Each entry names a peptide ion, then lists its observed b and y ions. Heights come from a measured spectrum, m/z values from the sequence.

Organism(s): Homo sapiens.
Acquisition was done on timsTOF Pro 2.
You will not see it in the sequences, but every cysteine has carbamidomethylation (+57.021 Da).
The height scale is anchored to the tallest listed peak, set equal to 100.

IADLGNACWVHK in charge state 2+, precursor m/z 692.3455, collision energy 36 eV
284.172 58 "y2"
300.155 46 "b3"
383.240 19 "y3"
413.239 34 "b4"
470.261 45 "b5"
569.319 38 "y4"
655.341 35 "b7"
729.350 11 "y5"
800.387 45 "y6"
914.430 24 "y7"
971.452 100 "y8"
1001.451 30 "b9"
1084.536 24 "y9"
1100.519 29 "b10"
1199.563 50 "y10"
1237.578 38 "b11"
1270.600 21 "y11"

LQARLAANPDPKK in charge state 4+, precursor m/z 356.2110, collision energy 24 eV
275.208 63 "y2"
292.674 73 "y5++"
372.261 69 "y3"
469.288 51 "b4"
487.287 100 "y4"
584.340 7 "y5"
653.409 31 "b6"
724.446 50 "b7"

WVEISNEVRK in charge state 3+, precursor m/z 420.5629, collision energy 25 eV
402.282 74 "y3"
423.246 78 "y7++"
528.282 76 "b4"
531.325 82 "y4"
537.301 100 "y9++"
645.368 66 "y5"
732.400 77 "y6"
845.484 46 "y7"
974.527 69 "y8"

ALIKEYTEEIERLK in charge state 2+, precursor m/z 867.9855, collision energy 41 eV
298.213 100 "b3"
658.425 46 "y5"
787.467 59 "y6"
1180.621 52 "y9"
1309.663 85 "y10"